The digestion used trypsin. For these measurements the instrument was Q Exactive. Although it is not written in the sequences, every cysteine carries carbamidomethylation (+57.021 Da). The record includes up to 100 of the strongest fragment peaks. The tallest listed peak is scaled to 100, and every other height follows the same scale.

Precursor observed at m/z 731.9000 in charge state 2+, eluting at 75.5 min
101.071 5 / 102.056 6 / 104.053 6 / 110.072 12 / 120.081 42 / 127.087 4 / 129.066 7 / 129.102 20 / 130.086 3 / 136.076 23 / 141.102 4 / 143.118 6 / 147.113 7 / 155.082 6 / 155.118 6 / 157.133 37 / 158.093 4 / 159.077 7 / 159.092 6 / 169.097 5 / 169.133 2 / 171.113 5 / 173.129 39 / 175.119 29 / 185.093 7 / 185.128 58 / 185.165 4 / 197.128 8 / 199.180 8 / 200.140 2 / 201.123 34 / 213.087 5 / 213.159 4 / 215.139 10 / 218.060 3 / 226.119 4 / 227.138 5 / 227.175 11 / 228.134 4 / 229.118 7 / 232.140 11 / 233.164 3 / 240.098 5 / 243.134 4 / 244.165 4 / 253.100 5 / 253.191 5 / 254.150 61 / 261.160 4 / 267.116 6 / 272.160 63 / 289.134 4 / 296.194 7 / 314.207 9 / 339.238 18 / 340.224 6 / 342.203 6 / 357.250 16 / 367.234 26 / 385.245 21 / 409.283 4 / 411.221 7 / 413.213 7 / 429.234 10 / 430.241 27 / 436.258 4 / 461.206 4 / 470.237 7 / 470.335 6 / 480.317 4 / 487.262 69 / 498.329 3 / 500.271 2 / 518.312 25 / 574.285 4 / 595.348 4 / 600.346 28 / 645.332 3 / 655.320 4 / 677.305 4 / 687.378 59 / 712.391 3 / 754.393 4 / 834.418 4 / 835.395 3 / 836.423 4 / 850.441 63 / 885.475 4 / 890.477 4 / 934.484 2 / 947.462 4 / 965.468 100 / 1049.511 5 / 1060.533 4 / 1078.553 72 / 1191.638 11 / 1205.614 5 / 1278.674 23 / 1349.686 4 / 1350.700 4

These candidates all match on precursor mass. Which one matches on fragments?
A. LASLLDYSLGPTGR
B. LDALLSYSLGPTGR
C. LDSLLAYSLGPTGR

Answer A: LASLLDYSLGPTGR.

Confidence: 99%
Peaks accounted for:
- internal GP-CO, 127.09
- immonium Y, 136.08
- internal LG-CO, 143.12
- internal GP, 155.08
- a(2), 157.13
- y(1)-NH3, 158.09
- internal AS, 159.08
- internal LG, 171.11
- internal SL-CO, 173.13
- y(1), 175.12
- b(2), 185.13
- internal LL-CO, 199.18
- internal SL, 201.12
- internal LL, 227.18
- internal LD, 229.12
- y(2), 232.14
- a(3), 244.17
- b(3)-H2O, 254.15
- b(3), 272.16
- internal SLL, 314.21
- internal LLD, 342.20
- a(4), 357.25
- b(4)-H2O, 367.23
- b(4), 385.25
- y(4)-NH3, 413.21
- internal SLLD, 429.23
- y(4), 430.24
- y(5)-NH3, 470.24
- a(5), 470.34
- b(5)-H2O, 480.32
- y(5), 487.26
- b(5), 498.33
- b(6)-H2O, 595.35
- y(6), 600.35
- y(7), 687.38
- y(8), 850.44
- y(9)-H2O, 947.46
- y(9), 965.47
- y(10)-H2O, 1060.53
- y(10), 1078.55
- y(11), 1191.64
- y(12), 1278.67